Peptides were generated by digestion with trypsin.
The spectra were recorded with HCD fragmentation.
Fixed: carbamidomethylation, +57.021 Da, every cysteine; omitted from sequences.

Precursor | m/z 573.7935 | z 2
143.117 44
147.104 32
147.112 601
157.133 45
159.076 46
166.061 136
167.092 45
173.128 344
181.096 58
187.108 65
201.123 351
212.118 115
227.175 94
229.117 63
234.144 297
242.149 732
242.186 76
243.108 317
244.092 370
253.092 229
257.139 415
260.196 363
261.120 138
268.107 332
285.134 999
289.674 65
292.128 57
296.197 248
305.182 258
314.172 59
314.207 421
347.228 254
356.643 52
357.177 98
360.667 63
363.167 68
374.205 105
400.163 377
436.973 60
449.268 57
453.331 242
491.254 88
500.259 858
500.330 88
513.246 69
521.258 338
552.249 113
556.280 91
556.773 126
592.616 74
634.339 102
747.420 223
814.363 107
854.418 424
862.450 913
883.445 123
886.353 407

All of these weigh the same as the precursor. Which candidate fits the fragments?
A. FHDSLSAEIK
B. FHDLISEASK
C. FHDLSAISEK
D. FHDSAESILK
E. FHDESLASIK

Best fit: B
The counts of b and y ions that match are 7 for A, 11 for B, 8 for C, 7 for D and 8 for E.

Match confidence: confident
Fragment matches:
y1	147.11
y2	234.14
y3	305.18
y5	521.26
y6	634.34
y7	747.42
y8	862.45
y9²⁺	500.26
b2	285.13
b3	400.16
b4	513.25
y9-H2O²⁺	491.25
a2	257.14
int(AS)	159.08
int(IS-CO)	173.13
int(IS)	201.12
int(LI)	227.18
int(DL)	229.12
int(HD)	253.09
int(LIS-H2O)	296.20
int(LIS)	314.21